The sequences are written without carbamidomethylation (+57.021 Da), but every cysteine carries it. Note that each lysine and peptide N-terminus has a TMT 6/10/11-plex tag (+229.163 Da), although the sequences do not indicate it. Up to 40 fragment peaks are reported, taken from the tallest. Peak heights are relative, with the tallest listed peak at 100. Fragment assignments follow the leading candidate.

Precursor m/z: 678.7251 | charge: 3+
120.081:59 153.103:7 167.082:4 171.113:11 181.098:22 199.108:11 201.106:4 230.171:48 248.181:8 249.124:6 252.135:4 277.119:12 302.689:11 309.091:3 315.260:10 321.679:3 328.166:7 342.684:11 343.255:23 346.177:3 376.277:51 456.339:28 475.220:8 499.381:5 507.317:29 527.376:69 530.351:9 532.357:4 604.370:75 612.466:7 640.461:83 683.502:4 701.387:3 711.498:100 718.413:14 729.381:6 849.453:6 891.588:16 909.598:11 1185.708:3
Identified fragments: 376.277 -> y1 +K; 507.317 -> y2 +M; 604.370 -> y3 +P; 302.689 -> y3^2; 718.413 -> y4 +N; 849.453 -> y5 +M; 343.255 -> b1 +I; 456.339 -> b2 +L; 527.376 -> b3 +A; 640.461 -> b4 +L; 711.498 -> b5 +A; 909.598 -> b7 +PT; 1185.708 -> b9 +FE; 701.387 -> y4-NH3; 891.588 -> b7-H2O; 315.260 -> a1; 499.381 -> a3; 612.466 -> a4; 683.502 -> a5; 171.113 -> int(PT-CO); 181.098 -> int(PT-H2O); 199.108 -> int(PT); 249.124 -> int(TF); 277.119 -> int(FE); 328.166 -> int(PTF-H2O); 346.177 -> int(PTF); 475.220 -> int(PTFE); 120.081 -> Imm-F; 230.171 -> cleaved tag
Shortlist:
1. ILALAPTFEMNPMK	confident, 99%
PTMs: only the fixed ones; Calculated mass: 2033.1459 Da; Bonds covered: 11 of 13; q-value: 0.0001; Protein match: Contactin-1 (Cntn1, P12960); Position in protein: 408-421; Organism: Mus musculus; Order not shown by the fragments: P6-T7, F8-E9

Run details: The sample was sourced from Mus musculus. Triton X-100 insoluble spinal cord fraction, EasyPep trypsin/Lys-C digestion, TMT labelling, pooled, high-pH reversed-phase fractionation into 8 fractions, 135 min nanoLC gradient, Orbitrap Fusion Lumos, MS2 at 50k resolution. Conditions of this sample: material: spinal cord, Triton X-100 insoluble fraction; extract: 0.5% Triton X-100 insoluble fraction. Enzyme used for proteolysis: trypsin. The instrument used was Orbitrap Fusion Lumos.